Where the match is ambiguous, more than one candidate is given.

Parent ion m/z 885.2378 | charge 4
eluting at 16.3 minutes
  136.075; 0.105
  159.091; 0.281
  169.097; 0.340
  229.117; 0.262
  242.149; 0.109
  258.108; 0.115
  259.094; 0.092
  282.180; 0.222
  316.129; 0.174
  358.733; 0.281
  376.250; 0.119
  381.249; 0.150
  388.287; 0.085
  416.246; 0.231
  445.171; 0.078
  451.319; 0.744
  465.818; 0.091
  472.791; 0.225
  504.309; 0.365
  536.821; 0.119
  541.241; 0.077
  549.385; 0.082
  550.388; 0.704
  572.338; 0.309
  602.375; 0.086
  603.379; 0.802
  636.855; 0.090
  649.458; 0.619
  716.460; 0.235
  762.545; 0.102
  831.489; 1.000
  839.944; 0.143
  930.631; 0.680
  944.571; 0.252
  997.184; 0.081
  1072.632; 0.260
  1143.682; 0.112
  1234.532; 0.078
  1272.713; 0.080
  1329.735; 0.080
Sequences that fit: {"[+304.2071]-AQVIDLQAEGYWEELLDTTQPAIVVK[+304.2071]": "99%"}
Mods: a TMTpro tag on the N-terminus and a TMTpro tag on K26
Elemental formula: C149[13C]14H259N33[15N]4O49
Theoretical neutral mass: 3536.9263 Da
Matched intensity: 81%
Cleavages seen: 15 of 25
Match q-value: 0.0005
Source protein: F-box only protein 2 (FBXO2, Q9UK22)
Location: 179-204
Taxon: Homo sapiens
Neutral mass: 3536.922 Da
Residues the ladder does not order: Y11-Q20, P21-A22
Fragment ions:
  136.075; 0.105 immonium Y
  159.091; 0.281 immonium W
  169.097; 0.340 internal-PA
  229.117; 0.262 internal-ID
  242.149; 0.109 internal-LQ
  258.108; 0.115 internal-AEG
  259.094; 0.092 internal-EE
  282.180; 0.222 internal-PAI
  316.129; 0.174 internal-WE
  358.733; 0.281 n/a
  376.250; 0.119 b1
  381.249; 0.150 internal-PAIV
  388.287; 0.085 n/a
  416.246; 0.231 n/a
  445.171; 0.078 internal-WEE
  451.319; 0.744 y1
  465.818; 0.091 y6++
  472.791; 0.225 n/a
  504.309; 0.365 b2
  536.821; 0.119 n/a
  541.241; 0.077 n/a
  549.385; 0.082 n/a
  550.388; 0.704 y2
  572.338; 0.309 n/a
  602.375; 0.086 n/a
  603.379; 0.802 b3
  636.855; 0.090 n/a
  649.458; 0.619 y3
  716.460; 0.235 b4
  762.545; 0.102 y4
  831.489; 1.000 b5
  839.944; 0.143 n/a
  930.631; 0.680 y6
  944.571; 0.252 b6
  997.184; 0.081 n/a
  1072.632; 0.260 b7
  1143.682; 0.112 b8
  1234.532; 0.078 n/a
  1272.713; 0.080 b9
  1329.735; 0.080 b10

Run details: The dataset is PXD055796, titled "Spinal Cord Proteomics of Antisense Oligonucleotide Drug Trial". Taxonomy: Homo sapiens. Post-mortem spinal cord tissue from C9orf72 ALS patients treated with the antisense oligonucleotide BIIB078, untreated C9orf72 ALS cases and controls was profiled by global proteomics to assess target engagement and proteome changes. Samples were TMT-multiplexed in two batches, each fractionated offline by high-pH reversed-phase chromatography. Recorded for this sample: run type: fraction series; material: spinal cord tissue; extract: high-pH reversed-phase peptide fraction; fraction: 87. The digestion used trypsin. The measurements used Orbitrap Astral as the mass spectrometer and HCD for fragmentation.